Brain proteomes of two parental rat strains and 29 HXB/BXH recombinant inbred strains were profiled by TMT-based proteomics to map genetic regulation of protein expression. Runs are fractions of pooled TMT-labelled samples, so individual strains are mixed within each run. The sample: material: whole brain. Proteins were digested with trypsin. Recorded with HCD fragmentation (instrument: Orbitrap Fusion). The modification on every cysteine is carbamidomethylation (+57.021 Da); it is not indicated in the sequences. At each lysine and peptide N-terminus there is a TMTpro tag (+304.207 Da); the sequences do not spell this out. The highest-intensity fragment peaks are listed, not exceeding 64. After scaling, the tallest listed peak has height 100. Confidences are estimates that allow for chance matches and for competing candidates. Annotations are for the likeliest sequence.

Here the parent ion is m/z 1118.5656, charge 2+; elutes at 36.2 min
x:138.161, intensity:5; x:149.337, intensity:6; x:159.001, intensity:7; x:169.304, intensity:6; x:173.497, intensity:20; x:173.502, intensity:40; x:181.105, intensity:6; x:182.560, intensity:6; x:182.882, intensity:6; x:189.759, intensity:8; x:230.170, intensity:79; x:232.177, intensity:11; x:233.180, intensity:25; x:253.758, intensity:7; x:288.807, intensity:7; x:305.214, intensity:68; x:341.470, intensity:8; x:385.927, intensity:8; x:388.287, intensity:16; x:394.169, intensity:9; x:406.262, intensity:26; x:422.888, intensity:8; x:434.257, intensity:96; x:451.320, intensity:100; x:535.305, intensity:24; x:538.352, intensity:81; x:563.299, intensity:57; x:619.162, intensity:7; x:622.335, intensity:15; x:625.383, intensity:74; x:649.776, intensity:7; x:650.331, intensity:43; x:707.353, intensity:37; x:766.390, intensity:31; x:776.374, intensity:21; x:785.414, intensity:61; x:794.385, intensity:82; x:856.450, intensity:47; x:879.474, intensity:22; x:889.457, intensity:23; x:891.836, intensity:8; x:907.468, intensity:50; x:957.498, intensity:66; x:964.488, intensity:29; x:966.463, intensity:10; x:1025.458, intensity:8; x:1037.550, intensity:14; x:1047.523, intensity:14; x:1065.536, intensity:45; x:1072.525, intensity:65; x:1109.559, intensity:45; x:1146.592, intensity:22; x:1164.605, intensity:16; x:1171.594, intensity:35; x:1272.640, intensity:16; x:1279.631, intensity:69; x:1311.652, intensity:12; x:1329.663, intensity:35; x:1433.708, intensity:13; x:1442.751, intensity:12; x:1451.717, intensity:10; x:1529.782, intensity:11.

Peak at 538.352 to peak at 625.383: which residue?
The residue matching the gap of 87.031 is serine (S), residue mass 87.032.

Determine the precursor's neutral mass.
In daltons, 2235.117, from (m/z − 1.00728) × 2.

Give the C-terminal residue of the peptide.
Lysine, K.

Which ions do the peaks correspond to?
mz,ion
451.320,y(1)
434.257,b(1)
794.385,b(5)
538.352,y(2)
625.383,y(3)
1279.631,b(10)
305.214,whole tag
957.498,y(6)
1072.525,y(7)
785.414,y(4)
563.299,b(2)
907.468,b(6)
856.450,y(5)
1109.559,precursor-H2O^2+
1065.536,b(8)
650.331,b(3)
707.353,b(4)
1329.663,y(10)
1171.594,y(8)
766.390,a(5)
964.488,b(7)
406.262,a(1)
535.305,a(2)
889.457,b(6)-H2O
1146.592,b(9)-H2O
879.474,a(6)
776.374,b(5)-H2O
1272.640,y(9)
1164.605,b(9)
622.335,a(3)
1047.523,b(8)-H2O
1433.708,b(12)-H2O
1311.652,y(10)-H2O
1442.751,y(11)
1529.782,y(12)
1451.717,b(12)

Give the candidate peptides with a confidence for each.
EESGSLGTVDTACSSK (99%)

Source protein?
G protein-regulated inducer of neurite outgrowth 1 (Gprin1, A0A8I6AJM0), residues 156 to 171.

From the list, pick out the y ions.
y1, y2, y3, y4, y5, y6, y7, y8, y9, y10, y11 and y12.

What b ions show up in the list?
b1, b2, b3, b4, b5, b6, b7, b8, b9, b10 and b12.

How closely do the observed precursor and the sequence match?
Theory gives m/z 1118.5666; the error is then -0.9 ppm.